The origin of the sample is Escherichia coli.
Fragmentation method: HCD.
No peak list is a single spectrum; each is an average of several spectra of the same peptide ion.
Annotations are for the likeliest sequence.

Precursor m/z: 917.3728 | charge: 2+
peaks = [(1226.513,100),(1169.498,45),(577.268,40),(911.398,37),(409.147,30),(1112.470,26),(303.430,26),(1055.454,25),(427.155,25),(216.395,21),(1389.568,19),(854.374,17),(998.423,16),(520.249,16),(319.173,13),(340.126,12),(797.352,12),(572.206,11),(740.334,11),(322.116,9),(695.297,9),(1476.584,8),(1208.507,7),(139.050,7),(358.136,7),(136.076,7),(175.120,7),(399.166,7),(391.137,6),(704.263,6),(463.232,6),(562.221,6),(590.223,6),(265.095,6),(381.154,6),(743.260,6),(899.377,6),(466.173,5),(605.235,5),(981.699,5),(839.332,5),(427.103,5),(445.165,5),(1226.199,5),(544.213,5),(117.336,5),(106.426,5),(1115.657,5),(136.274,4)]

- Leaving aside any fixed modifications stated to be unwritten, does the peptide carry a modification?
  Yes. Modification(s): acetylation on S6.

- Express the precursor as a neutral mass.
  1832.731 Da. Working: subtract the proton mass 1.00728 from the m/z, then multiply by 2.

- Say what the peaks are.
  1226.513 -> y16 | 1169.498 -> y15 | 577.268 -> y7 | 911.398 -> y11 | 1112.470 -> y14 | 1055.454 -> y13 | 427.155 -> b6-H2O | 1389.568 -> y17 | 854.374 -> y10 | 998.423 -> y12 | 520.249 -> y6 | 319.173 -> y3 | 797.352 -> y9 | 740.334 -> y8 | 695.297 -> y17^2+ | 1208.507 -> y16-H2O | 136.076 -> immonium Y | 175.120 -> y1 | 704.263 -> b9-H2O | 463.232 -> y5 | 590.223 -> b7-H2O | 445.165 -> b6

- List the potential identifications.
  #1 GGSGGS[Acetyl]YGGGGSGGGYGGGSGSR: 0.99

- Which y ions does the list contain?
  y1, y3, y5, y6, y7, y8, y9, y10, y11, y12, y13, y14, y15, y16 and y17.